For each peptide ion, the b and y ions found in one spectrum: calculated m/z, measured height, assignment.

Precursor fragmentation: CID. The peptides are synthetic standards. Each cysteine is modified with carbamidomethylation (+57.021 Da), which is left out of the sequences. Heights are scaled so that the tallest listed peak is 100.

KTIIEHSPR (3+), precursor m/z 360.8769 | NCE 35
172.121 1 b3++
175.119 10 y1
180.106 1 y3++
228.663 1 b4++
230.150 1 b2
248.635 21 y4++
272.172 12 y2
293.184 1 b5++
313.156 3 y5++
343.234 11 b3
359.204 4 y3
361.713 1 b6++
369.698 17 y6++
405.229 4 b7++
426.240 23 y7++
453.756 2 b8++
456.318 3 b4
476.764 100 y8++
496.263 10 y4
585.361 4 b5
625.305 5 y5
722.420 1 b6
738.389 6 y6
809.452 1 b7
851.473 1 y7

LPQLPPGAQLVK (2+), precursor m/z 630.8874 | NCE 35
211.144 1 b2
246.181 1 y2
308.195 1 y6++
339.203 18 b3
356.721 1 y7++
359.265 1 y3
405.248 9 y8++
452.287 29 b4
461.790 1 y9++
487.324 1 y4
525.819 2 y10++
549.340 2 b5
558.361 1 y5
574.345 29 y11++
615.382 1 y6
646.392 1 b6
703.414 1 b7
712.435 6 y7
774.451 1 b8
809.488 100 y8
902.509 1 b9
922.572 11 y9
1015.594 1 b10
1050.631 5 y10
1114.662 3 b11
1147.683 1 y11

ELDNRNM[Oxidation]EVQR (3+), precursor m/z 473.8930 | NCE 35
152.092 1 y2++
175.119 15 y1
201.627 5 y3++
243.134 4 b2
266.148 3 y4++
303.178 59 y2
358.161 2 b3
371.678 2 b6++
396.687 17 y6++
402.246 83 y3
445.195 7 b7++
474.738 1 y7++
509.717 6 b8++
531.289 100 y4
531.759 100 y8++
559.251 4 b9++
589.273 59 y9++
623.280 4 b10++
628.305 5 b5
645.815 6 y10++
678.324 6 y5
742.348 1 b6
792.367 3 y6
889.383 1 b7
948.468 1 y7
1117.494 1 b9

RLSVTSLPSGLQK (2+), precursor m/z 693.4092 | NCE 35
270.192 1 b2
275.171 7 y2
315.184 1 y6++
322.690 1 b6++
357.224 2 b3
379.232 1 b7++
388.255 3 y3
415.243 1 y8++
427.758 1 b8++
445.277 7 y4
456.293 5 b4
471.274 1 b9++
499.785 1 b10++
515.301 1 y10++
532.309 5 y5
556.327 2 b11++
557.341 6 b5
615.359 1 y12++
620.356 2 b12++
629.362 72 y6
644.373 13 b6
742.446 6 y7
757.457 100 b7
829.478 6 y8
854.509 3 b8
930.525 5 y9
941.541 12 b9
998.563 25 b10
1029.594 2 y10
1111.647 49 b11
1116.626 2 y11
1229.710 3 y12
1239.706 29 b12

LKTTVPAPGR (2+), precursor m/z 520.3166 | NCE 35
175.119 1 y1
232.140 1 y2
242.186 16 b2
249.145 1 y5++
272.179 1 b5++
320.705 1 b6++
329.193 3 y3
343.234 6 b3
349.203 1 y7++
356.224 1 b7++
399.727 1 y8++
400.230 2 y4
433.261 1 b9++
444.282 3 b4
463.775 8 y9++
497.283 100 y5
543.350 42 b5
596.352 7 y6
640.403 2 b6
697.399 16 y7
711.440 2 b7
798.447 47 y8
808.493 1 b8
865.514 1 b9
926.542 1 y9

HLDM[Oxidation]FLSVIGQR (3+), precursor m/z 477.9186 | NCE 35
152.092 1 y2++
175.119 5 y1
237.145 10 y4++
251.150 1 b2
257.110 1 b4++
286.679 5 y5++
303.178 8 y2
330.195 14 y6++
330.644 14 b5++
360.199 100 y3
366.177 2 b3
387.186 64 b6++
430.702 17 b7++
460.272 26 y8++
473.283 57 y4
513.213 5 b4
536.778 90 b9++
565.289 14 b10++
572.352 9 y5
591.303 4 y10++
629.318 7 b11++
659.383 46 y6
660.281 38 b5
772.468 1 y7
773.365 11 b6
860.397 5 b7
959.466 16 b8
1129.571 1 b10

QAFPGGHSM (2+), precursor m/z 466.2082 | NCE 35
150.058 3 y1
200.103 8 b2
216.089 1 y4++
237.090 5 y2
293.126 95 y6++
347.171 27 b3
348.167 6 b7++
366.660 26 y7++
374.149 5 y3
391.683 22 b8++
402.179 9 y8++
431.171 9 y4
444.224 29 b4
488.192 20 y5
501.246 1 b5
558.267 2 b6
585.245 100 y6
695.326 4 b7
732.313 23 y7
782.358 4 b8
803.350 9 y8

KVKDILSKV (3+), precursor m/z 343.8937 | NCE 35
114.589 1 b2++
118.086 4 y1
167.110 1 y3++
228.171 45 b2
246.181 7 y2
280.194 15 y5++
333.213 100 y3
349.234 17 b6++
356.266 4 b3
401.755 15 y7++
446.297 74 y4
451.289 89 y8++
471.293 7 b4
559.381 15 y5
584.377 6 b5
674.408 6 y6
697.461 1 b6
784.493 1 b7
802.503 1 y7

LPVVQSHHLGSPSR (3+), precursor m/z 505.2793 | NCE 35
175.119 6 y1
180.106 1 y3++
211.144 12 b2
252.132 1 y5++
262.151 2 y2
308.674 1 y6++
310.213 8 b3
359.204 6 y3
377.204 28 y7++
381.219 5 b7++
409.281 6 b4
445.733 12 y8++
446.236 12 y4
449.748 42 b8++
489.249 24 y9++
534.801 3 b10++
537.340 5 b5
553.279 21 y10++
578.317 2 b11++
602.813 96 y11++
616.341 23 y6
624.372 3 b6
626.844 2 b12++
652.347 100 y12++
670.359 7 b13++
700.873 77 y13++
753.400 3 y7
761.430 8 b7
890.459 1 y8
898.489 3 b8
977.491 2 y9
1105.550 1 y10
1155.627 1 b11
1204.618 1 y11

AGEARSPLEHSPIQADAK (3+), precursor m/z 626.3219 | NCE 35
218.150 12 y2
243.127 1 b5++
258.108 1 b3
286.643 1 b6++
323.182 1 y6++
329.146 1 b4
333.177 1 y3
335.169 1 b7++
371.708 2 y7++
391.711 1 b8++
404.214 2 y4
415.224 2 y8++
456.233 2 b9++
483.754 4 y9++
485.247 2 b5
524.762 29 b10++
532.273 3 y5
548.275 3 y10++
568.278 60 b11++
572.279 4 b6
604.817 6 y11++
616.805 18 b12++
645.357 2 y6
653.344 1 y12++
669.331 1 b7
673.347 3 b13++
696.859 1 y13++
737.376 7 b14++
742.409 45 y7
772.894 5 b15++
782.416 10 b8
810.429 3 y15++
829.441 21 y8
830.408 100 b16++
865.926 8 b17++
903.461 1 y17++
911.458 16 b9
966.500 2 y9
1048.517 3 b10
1095.543 1 y10
1135.549 3 b11
1305.680 1 y12
1345.686 1 b13

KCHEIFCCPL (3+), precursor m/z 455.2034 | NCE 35
132.102 6 y1
229.155 12 y2
278.121 1 b4++
289.133 1 b2
334.663 1 b5++
408.197 4 b6++
426.192 1 b3
488.212 3 b7++
549.216 1 y4
555.234 1 b4
568.228 100 b8++
616.754 34 b9++
668.318 1 b5
696.284 1 y5
809.368 1 y6
815.387 1 b6
975.418 1 b7

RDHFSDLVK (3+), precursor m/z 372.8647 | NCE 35
147.113 25 y1
180.136 1 y3++
205.101 26 b3++
246.181 4 y2
272.135 19 b2
278.635 21 b4++
281.166 1 y5++
322.151 17 b5++
354.700 49 y6++
359.265 28 y3
379.664 65 b6++
409.194 100 b3
423.229 19 y7++
436.206 88 b7++
474.292 21 y4
480.743 2 y8++
485.741 25 b8++
556.263 2 b4
561.324 68 y5
643.295 1 b5
708.393 21 y6
758.322 12 b6
845.452 1 y7
871.406 13 b7
960.479 1 y8

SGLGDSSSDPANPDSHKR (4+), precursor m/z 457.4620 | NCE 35
145.061 1 b2
147.429 1 y3+++
152.111 1 y2++
175.119 1 y1
176.440 1 y4+++
247.133 1 y6+++
258.145 6 b3
264.156 1 y4++
315.166 3 b4
321.670 1 y5++
341.177 69 y9+++
370.196 4 y6++
379.520 16 y10+++
408.530 12 y11+++
427.217 10 y7++
430.193 19 b5
437.541 6 y12+++
440.273 2 y3
462.736 1 y8++
466.552 2 y13+++
504.894 1 y14+++
511.262 100 y9++
517.225 3 b6
523.901 6 y15+++
527.305 1 y4
551.576 1 b17+++
561.596 5 y16+++
568.776 33 y10++
580.603 1 y17+++
604.257 6 b7
612.292 25 y11++
642.332 1 y5
655.808 2 y12++
691.289 2 b8
699.324 1 y13++
739.385 1 y6
785.348 1 y15++
806.316 13 b9
853.427 1 y7
903.369 1 b10
974.406 1 b11
1088.449 1 b12